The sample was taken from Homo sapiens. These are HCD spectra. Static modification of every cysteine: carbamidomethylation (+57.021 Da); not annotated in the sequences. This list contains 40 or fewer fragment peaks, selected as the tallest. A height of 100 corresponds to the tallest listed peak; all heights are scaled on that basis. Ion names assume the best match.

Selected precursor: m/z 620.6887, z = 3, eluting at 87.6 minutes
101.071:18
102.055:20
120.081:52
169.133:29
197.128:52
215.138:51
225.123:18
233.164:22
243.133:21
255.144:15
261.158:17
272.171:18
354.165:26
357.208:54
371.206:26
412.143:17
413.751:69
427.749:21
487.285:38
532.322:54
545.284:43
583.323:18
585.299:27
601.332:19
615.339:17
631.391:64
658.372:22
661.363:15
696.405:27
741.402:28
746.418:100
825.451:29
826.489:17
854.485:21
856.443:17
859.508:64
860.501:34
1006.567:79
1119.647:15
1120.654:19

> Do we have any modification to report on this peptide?
None.

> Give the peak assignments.
  272.17 y2 +PR
  532.32 y4 +FL
  631.39 y5 +V
  746.42 y6 +D
  859.51 y7 +L
  1006.57 y8 +F
  1119.65 y9 +I
  545.28 b4
  741.40 b6 +PV
  371.21 b6++
  854.49 b7 +I
  427.75 b7++
  615.34 b10++ +FLD
  255.14 y2-NH3
  826.49 a7
  169.13 internal-PV-CO
  197.13 internal-PV
  233.16 internal-IF-CO
  261.16 internal-IF
  102.06 imm E
  120.08 imm F
  1120.65 y9 isotope

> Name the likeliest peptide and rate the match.
REMKPVIFLDVFLPR
Certainty: 99%

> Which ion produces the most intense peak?
That's y6 at m/z 746.418, in other words the last 6 residues (DVFLPR), charge 1+.

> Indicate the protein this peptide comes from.
DNA-dependent protein kinase catalytic subunit (PRKDC, P78527), residues 899 to 913.